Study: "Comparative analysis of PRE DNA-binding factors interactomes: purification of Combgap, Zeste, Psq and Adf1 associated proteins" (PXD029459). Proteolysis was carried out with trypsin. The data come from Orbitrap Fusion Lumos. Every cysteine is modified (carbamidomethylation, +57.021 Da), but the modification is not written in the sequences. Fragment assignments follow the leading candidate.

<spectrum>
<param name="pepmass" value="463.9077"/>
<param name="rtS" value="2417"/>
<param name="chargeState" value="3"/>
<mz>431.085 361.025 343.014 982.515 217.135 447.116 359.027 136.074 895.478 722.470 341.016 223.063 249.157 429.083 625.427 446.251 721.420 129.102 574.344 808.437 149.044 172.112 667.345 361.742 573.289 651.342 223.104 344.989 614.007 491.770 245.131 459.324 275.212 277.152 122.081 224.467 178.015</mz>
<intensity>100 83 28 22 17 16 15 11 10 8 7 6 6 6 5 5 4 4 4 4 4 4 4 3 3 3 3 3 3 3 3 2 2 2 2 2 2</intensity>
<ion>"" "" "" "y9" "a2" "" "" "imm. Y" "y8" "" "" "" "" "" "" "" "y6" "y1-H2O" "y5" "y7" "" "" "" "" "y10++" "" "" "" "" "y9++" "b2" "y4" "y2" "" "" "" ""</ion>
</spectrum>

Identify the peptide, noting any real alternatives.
{"MLYSSSFDALKK": 0.99}

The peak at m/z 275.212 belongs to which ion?
Ion: y2. m/z: 275.212. Corresponds to the last 2 residues (KK), charge 1+.

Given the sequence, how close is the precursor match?
The computed m/z is 463.9076; the error is therefore +0.2 ppm.

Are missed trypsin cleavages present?
Missed cleavages: 1; C-terminal to K11.

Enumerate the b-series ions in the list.
b2.